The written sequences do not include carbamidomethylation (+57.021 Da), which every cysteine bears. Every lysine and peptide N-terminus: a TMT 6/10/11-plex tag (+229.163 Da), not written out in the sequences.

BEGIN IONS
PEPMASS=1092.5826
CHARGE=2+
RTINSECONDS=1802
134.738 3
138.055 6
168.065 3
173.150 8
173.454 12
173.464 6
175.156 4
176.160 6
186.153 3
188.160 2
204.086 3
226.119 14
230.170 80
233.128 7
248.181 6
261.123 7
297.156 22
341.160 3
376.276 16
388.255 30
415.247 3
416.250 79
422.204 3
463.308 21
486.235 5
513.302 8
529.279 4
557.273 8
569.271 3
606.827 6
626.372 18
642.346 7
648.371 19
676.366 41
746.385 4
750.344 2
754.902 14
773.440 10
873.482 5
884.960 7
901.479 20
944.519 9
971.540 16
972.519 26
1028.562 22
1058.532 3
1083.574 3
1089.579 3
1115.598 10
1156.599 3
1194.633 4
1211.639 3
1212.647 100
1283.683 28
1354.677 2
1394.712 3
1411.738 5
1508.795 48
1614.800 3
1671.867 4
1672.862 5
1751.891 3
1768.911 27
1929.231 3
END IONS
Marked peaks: 376.276 [y1]; 463.308 [y2]; 626.372 [y3]; 773.440 [y4]; 971.540 [y6]; 1028.562 [y7]; 1115.598 [y8]; 1212.647 [y9]; 606.827 [y9++]; 1283.683 [y10]; 642.346 [y10++]; 1508.795 [y12]; 754.902 [y12++]; 1671.867 [y13]; 1768.911 [y14]; 884.960 [y14++]; 416.250 [b1]; 513.302 [b2]; 676.366 [b3]; 901.479 [b5]; 972.519 [b6]; 1156.599 [b8]; 1194.633 [y9-H2O]; 746.385 [y12-NH3++]; 1751.891 [y14-NH3]; 388.255 [a1]; 648.371 [a3]; 873.482 [a5]; 944.519 [a6]; 1083.574 [parent-H2O++]; 226.119 [internal PQ]; 233.128 [internal PY-CO]; 261.123 [internal PY]; 297.156 [internal PQA]; 486.235 [internal PYPQ]; 557.273 [internal PYPQA]; 230.170 [intact tag]; 1672.862 [y13 M+1]
Proposed peptides:
1) WPYPQAPSGPTFYSK 99%
Elemental formula: C100[13C]8H152N20[15N]2O26
Share of listed intensity explained: 88%
Protein's organism: Homo sapiens

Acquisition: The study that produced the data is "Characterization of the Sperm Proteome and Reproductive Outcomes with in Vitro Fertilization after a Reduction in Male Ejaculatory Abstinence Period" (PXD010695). Species of origin: Homo sapiens. Conditions of this sample: material: sperm from semen; clinical group: normal. Digest: trypsin. Acquired on Orbitrap Fusion with HCD.